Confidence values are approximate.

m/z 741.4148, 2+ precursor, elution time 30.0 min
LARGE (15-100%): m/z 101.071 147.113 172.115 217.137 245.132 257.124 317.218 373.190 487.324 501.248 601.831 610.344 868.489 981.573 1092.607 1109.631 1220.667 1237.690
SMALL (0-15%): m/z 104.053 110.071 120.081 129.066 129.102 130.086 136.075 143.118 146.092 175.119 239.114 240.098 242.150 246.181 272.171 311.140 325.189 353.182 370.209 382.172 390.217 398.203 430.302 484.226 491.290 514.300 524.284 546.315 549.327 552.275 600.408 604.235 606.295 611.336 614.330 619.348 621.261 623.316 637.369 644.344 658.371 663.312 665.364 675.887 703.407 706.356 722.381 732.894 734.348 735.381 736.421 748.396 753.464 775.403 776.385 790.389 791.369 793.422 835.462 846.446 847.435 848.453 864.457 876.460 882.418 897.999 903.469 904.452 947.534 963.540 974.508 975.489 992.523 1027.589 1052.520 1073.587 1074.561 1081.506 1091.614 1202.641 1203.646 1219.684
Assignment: MIQQIDH(+15.99)IGIAVK
Probability correct: 0.99
PTMs: oxidation on H7
Molecular formula: C65H112N18O19S
Calculated monoisotopic mass: 1480.8072 Da
Mass error: +5.3 ppm
Intensity explained: 71%
Protein: Methylmalonyl-CoA epimerase (Amuc_0200, B2UM95)
Residues: 1-13
Measured neutral mass: 1480.815 Da
Marked peaks:
101.071: immonium Q
104.053: immonium M
110.071: immonium H
129.102: y1-H2O
130.086: y1-NH3
147.113: y1
217.137: a2
242.150: internal-IQ
245.132: b2
246.181: y2
257.124: internal-QQ
317.218: y3
370.209: internal-IQQ
373.190: b3
382.172: internal-IDH(+15.99)
430.302: y4
484.226: b4-NH3
487.324: y5
491.290: y9 2+
501.248: b4
546.315: y10-H2O 2+
600.408: y6
610.344: y11-H2O 2+
614.330: b5
619.348: y11 2+
675.887: y12 2+
732.894: parent-NH3 2+
753.464: y7
868.489: y8
882.418: b7
981.573: y9
1052.520: b9
1091.614: y10-H2O
1092.607: y10-NH3
1109.631: y10
1219.684: y11-H2O
1220.667: y11-NH3
1237.690: y11

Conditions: Sample species: Akkermansia muciniphila ATCC BAA-835. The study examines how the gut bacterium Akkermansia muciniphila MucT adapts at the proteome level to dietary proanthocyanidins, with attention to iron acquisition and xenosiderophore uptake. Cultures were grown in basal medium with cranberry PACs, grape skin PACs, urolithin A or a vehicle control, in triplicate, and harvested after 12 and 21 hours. Experimental condition: strain: MucT (ATCC BAA-835); material: cells; medium: basal medium; treatment: vehicle control; time: 12 h. Peptides were generated by digestion with trypsin. Fragmentation was carried out by HCD, with Orbitrap Exploris 480 as the instrument.